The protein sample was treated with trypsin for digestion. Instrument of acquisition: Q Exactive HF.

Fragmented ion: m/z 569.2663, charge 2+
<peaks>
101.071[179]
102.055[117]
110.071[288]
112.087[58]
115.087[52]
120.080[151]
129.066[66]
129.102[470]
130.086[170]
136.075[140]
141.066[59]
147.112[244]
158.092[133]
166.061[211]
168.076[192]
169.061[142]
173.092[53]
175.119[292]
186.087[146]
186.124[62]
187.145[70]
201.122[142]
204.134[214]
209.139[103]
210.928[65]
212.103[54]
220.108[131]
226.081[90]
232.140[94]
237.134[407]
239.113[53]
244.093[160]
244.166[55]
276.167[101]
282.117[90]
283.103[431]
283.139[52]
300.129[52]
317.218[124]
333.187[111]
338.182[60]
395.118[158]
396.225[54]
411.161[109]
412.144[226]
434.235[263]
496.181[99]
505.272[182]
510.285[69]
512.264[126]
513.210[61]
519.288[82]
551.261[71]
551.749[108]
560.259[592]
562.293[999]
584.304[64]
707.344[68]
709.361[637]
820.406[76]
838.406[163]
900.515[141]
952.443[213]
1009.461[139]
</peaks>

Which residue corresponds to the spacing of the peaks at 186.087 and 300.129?
A difference of 114.042 is observed; it matches asparagine (N), residue mass 114.043.

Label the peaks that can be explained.
* 101.07 = a1
* 102.06 = Imm-E
* 112.09 = Imm-R-NH3
* 120.08 = Imm-F
* 129.07 = int GA
* 158.09 = a2
* 168.08 = b2-H2O
* 169.06 = b2-NH3
* 173.09 = int AT
* 175.12 = y1
* 186.09 = b2
* 226.08 = int NE-H2O
* 232.14 = y2
* 244.09 = int NE
* 282.12 = b3-H2O
* 283.10 = b3-NH3
* 300.13 = b3
* 333.19 = y3
* 411.16 = b4-H2O
* 412.14 = b4-NH3
* 434.24 = y4
* 505.27 = y5
* 560.26 = parent-H2O^2
* 562.29 = y6
* 709.36 = y7
* 838.41 = y8
* 952.44 = y9
* 1009.46 = y10

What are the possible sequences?
QGNEFGATTGR
Conf.: 99%
Likely co-fragmented peptide: VHTSPNAIIGK [z=2] - y1 147.11, y2 204.13, b2 237.13, y3 317.22, b3 338.18, b7 707.34, y9 900.52